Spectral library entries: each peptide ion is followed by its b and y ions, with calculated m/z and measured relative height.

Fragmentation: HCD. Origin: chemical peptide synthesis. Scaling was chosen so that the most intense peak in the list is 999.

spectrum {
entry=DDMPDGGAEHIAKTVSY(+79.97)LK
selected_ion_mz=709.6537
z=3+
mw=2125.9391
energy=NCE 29
No.	Mass	Int.	Ion
1	147.113	20	y1
2	231.061	190	b2
3	260.197	20	y2
4	362.102	40	b3
5	503.227	10	y3
6	590.259	60	y4
7	620.328	20	y10++
8	689.327	20	y5
9	720.368	30	y12++
10	748.879	40	y13++
11	777.390	220	y14++
12	790.375	50	y6
13	834.903	260	y15++
14	883.430	999	y16++
15	918.470	20	y7
16	948.950	40	y17++
17	989.507	50	y8
18	1239.650	10	y10
}

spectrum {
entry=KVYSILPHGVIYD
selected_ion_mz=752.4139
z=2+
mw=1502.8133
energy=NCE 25
No.	Mass	Int.	Ion
1	228.171	150	b2
2	297.108	220	y2
3	391.234	90	b3
4	410.192	100	y3
5	469.777	30	b8++
6	478.266	40	b4
7	498.287	240	b9++
8	547.821	679	b10++
9	566.282	30	y5
10	591.350	180	b5
11	604.364	999	b11++
12	685.895	440	b12++
13	703.341	70	y6
14	704.434	390	b6
15	800.394	519	y7
16	913.478	190	y8
17	938.546	100	b8
18	995.567	20	b9
19	1026.562	40	y9
20	1094.636	140	b10
21	1113.594	110	y10
22	1207.720	80	b11
23	1276.657	250	y11
24	1375.726	70	y12
}

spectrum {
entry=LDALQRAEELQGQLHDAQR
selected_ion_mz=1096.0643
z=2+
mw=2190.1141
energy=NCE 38
No.	Mass	Int.	Ion
1	175.119	350	y1
2	229.118	150	b2
3	300.155	300	b3
4	374.215	979	y3
5	489.242	140	y4
6	626.300	130	y5
7	697.399	40	b6
8	739.385	50	y6
9	897.479	70	b8
10	909.461	120	b16++
11	924.465	120	y8
12	946.490	60	y16++
13	982.009	999	y17++
14	1026.521	130	b9
15	1052.523	60	y9
16	1165.607	160	y10
17	1294.650	120	y11
18	1452.744	40	b13
19	1494.729	50	y13
20	1565.828	50	b14
}

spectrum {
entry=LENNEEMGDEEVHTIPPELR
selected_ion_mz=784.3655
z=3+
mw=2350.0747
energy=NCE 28
No.	Mass	Int.	Ion
1	175.119	50	y1
2	243.134	260	b2
3	288.203	130	y2
4	306.179	20	y5++
5	357.177	70	b3
6	471.220	40	b4
7	481.775	40	y8++
8	514.298	30	y4
9	531.309	20	y9++
10	595.830	10	y10++
11	600.262	70	b5
12	611.351	999	y5
13	660.351	60	y11++
14	717.865	70	y12++
15	724.435	120	y6
16	729.305	30	b6
17	746.376	430	y13++
18	811.896	370	y14++
19	814.331	10	b14++
20	825.483	160	y7
21	860.345	20	b7
22	876.417	360	y15++
23	940.938	170	y16++
24	962.542	140	y8
25	997.960	100	y17++
26	1054.981	200	y18++
27	1061.610	70	y9
28	1119.503	80	y19++
}

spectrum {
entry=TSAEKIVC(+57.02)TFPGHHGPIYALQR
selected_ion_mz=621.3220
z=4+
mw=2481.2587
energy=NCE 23
No.	Mass	Int.	Ion
1	189.087	130	b2
2	325.685	10	y5++
3	365.211	20	b7++
4	416.262	20	y3
5	430.753	10	y7++
6	445.226	30	b8++
7	449.242	120	y12+++
8	459.264	10	y8++
9	487.299	10	y4
10	495.750	80	b9++
11	498.265	40	y13+++
12	527.793	40	y9++
13	541.596	10	b15+++
14	569.284	40	b10++
15	585.291	50	y15+++
16	596.323	40	y10++
17	611.642	60	b17+++
18	618.314	20	y16+++
19	624.833	20	y11++
20	630.346	30	b6
21	650.362	30	y5
22	665.996	30	b18+++
23	673.360	999	y12++
24	689.675	10	b19+++
25	698.707	30	y18+++
26	729.414	30	b7
27	741.721	70	y19+++
28	746.894	90	y13++
29	765.400	609	y20+++
30	783.380	20	b14++
31	794.411	210	y21+++
32	797.418	120	y14++
33	811.891	10	b15++
34	877.433	60	y15++
35	889.445	10	b8
36	917.520	30	y8
37	926.967	20	y16++
38	983.509	20	y17++
39	990.492	90	b9
40	1137.561	20	b10
}

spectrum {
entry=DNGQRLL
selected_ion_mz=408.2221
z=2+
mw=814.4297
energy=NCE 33
No.	Mass	Int.	Ion
1	132.102	400	y1
2	230.077	260	b2
3	245.186	60	y2
4	286.133	30	b5++
5	287.099	110	b3
6	401.287	370	y3
7	529.346	170	y4
8	571.258	70	b5
9	586.367	999	y5
10	700.410	110	y6
}

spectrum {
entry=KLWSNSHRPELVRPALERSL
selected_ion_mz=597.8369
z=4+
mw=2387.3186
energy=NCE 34
No.	Mass	Int.	Ion
1	110.071	40	imm. H
2	132.102	40	y1
3	219.134	20	y2
4	242.186	40	b2
5	375.235	20	y3
6	393.229	10	y7++
7	428.266	10	b3
8	505.270	10	b8++
9	512.639	10	y13+++
10	520.814	20	y9++
11	558.325	20	y14+++
12	577.356	70	y10++
13	587.336	20	y15+++
14	625.350	40	y16+++
15	654.361	220	y17+++
16	690.404	80	y12++
17	716.387	999	y18+++
18	754.082	549	y19+++
19	785.452	80	y7
}

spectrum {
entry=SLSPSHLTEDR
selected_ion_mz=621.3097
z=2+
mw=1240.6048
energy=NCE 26
No.	Mass	Int.	Ion
1	175.119	110	y1
2	201.123	220	b2
3	288.155	130	b3
4	290.146	100	y2
5	385.693	80	y6++
6	419.188	30	y3
7	429.209	60	y7++
8	477.736	969	y8++
9	520.236	100	y4
10	521.252	999	y9++
11	577.794	40	y10++
12	609.299	30	b6
13	633.320	110	y5
14	722.383	40	b7
15	770.379	60	y6
16	857.411	80	y7
17	952.473	60	b9
18	954.464	380	y8
19	1041.496	190	y9
20	1067.500	60	b10
}

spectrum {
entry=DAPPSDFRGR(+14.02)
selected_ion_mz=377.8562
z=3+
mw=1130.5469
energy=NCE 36
No.	Mass	Int.	Ion
1	187.071	80	b2
2	189.135	140	y1
3	246.156	50	y2
4	275.166	999	y4++
5	332.680	50	y5++
6	376.196	130	y6++
7	424.722	969	y7++
8	473.249	140	y8++
9	549.326	40	y4
10	751.385	30	y6
11	848.437	30	y7
}